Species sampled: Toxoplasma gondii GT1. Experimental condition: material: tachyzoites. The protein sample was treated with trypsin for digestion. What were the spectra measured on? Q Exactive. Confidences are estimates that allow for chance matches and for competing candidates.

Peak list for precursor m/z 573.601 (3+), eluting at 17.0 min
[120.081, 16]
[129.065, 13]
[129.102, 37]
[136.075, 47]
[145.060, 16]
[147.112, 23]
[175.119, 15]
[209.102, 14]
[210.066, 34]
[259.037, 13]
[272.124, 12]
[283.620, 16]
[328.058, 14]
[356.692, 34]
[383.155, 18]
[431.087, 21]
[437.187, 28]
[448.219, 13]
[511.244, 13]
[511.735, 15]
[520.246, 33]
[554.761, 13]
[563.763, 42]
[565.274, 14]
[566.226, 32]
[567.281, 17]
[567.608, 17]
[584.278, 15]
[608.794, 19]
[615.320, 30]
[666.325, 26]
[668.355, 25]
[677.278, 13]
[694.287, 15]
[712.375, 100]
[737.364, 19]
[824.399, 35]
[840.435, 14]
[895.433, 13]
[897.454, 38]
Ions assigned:
129.102,y(1)-H2O
147.112,y(1)
209.102,b(2)
283.620,b(5) 2+
356.692,y(6) 2+
437.187,b(4)
566.226,b(5)
615.320,y(5)
694.287,b(6)
712.375,y(6)
840.435,y(8)
897.454,y(9)
Best candidate: HANNEQQGGAPPQGWK
Estimated probability: 0.90
Alternative assignments: none in contention
Modified residues: none; Bonds covered: 9 of 15